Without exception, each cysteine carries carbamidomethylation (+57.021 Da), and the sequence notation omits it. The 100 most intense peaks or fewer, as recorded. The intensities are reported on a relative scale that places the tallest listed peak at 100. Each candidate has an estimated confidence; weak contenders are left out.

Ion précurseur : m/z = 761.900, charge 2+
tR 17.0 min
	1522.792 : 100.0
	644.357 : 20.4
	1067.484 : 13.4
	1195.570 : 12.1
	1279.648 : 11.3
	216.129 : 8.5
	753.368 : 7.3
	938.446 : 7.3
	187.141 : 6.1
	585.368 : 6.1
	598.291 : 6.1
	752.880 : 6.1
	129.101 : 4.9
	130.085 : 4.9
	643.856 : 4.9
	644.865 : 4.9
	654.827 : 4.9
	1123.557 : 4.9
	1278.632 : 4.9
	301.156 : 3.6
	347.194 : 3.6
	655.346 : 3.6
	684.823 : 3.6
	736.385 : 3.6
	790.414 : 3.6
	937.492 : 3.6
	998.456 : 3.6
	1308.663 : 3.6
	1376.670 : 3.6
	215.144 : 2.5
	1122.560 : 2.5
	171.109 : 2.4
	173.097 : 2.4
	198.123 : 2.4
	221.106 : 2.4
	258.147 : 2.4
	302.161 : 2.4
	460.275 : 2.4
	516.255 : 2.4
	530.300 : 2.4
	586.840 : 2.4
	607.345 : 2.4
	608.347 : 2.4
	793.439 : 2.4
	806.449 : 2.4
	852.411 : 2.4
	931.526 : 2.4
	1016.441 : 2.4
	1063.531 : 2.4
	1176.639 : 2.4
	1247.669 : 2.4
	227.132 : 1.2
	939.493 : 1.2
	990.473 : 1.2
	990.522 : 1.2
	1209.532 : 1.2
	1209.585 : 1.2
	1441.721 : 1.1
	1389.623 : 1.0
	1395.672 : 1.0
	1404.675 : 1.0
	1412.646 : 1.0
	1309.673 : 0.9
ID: TIIKESDEFIAEK
Estimated confidence: 99%
Competing matches: none
Mods: none | Theoretical neutral mass: 1521.7926 Da | Backbone bonds with an ion: 10 of 12 | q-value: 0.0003 | Neutral mass: 1521.785 Da | Order not shown by the fragments: T1-I2, S6-D7
Annotation: y3 (347.194), y4 (460.275), y5 (607.345), y6 (736.385), y8 (938.446), y9 (1067.484), y10 (1195.570), y10++ (598.291), y11 (1308.663), y11++ (654.827), b5 (585.368), b9 (1063.531), b11 (1247.669), b12 (1376.670), y1-H2O (129.101), y1-NH3 (130.085), y2-H2O (258.147), a2 (187.141), prec (1522.792), y11 iso1 (1309.673)

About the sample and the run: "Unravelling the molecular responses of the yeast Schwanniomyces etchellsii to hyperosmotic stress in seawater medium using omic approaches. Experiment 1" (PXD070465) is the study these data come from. Experimental condition: organism: Schwanniomyces etchellsii; strain: CECT 11406; material: yeast cells. The proteins underwent trypsin digestion. Instrument: TripleTOF 6600+.